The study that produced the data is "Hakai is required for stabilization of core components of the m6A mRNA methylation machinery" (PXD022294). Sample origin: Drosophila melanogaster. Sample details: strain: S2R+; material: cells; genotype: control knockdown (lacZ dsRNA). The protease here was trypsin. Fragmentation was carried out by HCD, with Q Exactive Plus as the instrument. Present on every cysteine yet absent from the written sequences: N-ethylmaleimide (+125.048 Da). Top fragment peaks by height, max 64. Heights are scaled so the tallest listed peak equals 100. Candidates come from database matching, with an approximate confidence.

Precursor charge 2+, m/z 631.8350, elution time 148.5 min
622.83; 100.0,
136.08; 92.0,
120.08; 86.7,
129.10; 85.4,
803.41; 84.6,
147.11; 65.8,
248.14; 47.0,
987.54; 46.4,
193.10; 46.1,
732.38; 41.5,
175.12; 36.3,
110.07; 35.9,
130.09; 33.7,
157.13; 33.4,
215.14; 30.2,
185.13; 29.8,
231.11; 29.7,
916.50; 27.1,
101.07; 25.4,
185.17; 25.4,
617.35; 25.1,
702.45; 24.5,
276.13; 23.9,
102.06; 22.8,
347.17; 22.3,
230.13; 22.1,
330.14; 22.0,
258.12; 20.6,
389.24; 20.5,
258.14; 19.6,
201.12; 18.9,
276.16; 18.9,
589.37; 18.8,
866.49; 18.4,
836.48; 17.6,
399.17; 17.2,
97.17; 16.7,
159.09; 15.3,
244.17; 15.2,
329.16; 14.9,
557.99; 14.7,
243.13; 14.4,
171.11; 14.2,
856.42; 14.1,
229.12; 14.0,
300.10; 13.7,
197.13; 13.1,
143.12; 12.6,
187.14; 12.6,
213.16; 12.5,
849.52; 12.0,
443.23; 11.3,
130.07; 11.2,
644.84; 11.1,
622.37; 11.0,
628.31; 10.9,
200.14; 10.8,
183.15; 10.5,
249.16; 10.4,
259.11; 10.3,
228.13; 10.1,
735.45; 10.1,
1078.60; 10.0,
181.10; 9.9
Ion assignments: 101.07 a1, 102.06 immonium E, 120.08 immonium F, 129.10 y1-H2O, 130.09 y1-NH3, 147.11 y1, 157.13 internal-AL-CO, 185.13 internal-AL, 201.12 internal-VE-CO, 215.14 internal-EL-CO, 229.12 internal-VE, 243.13 internal-EL, 248.14 a2, 258.12 b2-H2O, 258.14 y2-H2O, 259.11 b2-NH3, 276.13 b2, 276.16 y2, 329.16 b3-H2O, 330.14 b3-NH3, 347.17 b3, 389.24 y3, 443.23 b4-NH3, 617.35 y5, 622.83 prec-H2O++, 628.31 b6-H2O, 732.38 y6, 803.41 y7, 856.42 b8-H2O, 916.50 y8, 987.54 y9
Assignment: QFALADVELEK (high, 99%)
Precursor error: +0.0 ppm
Explained intensity: 62%
Bonds covered: 8 of 10
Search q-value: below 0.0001
Source protein: Histone-lysine N-methyltransferase eggless (egg, Q32KD2)
Position in protein: 403-413
Measured neutral mass: 1261.655 Da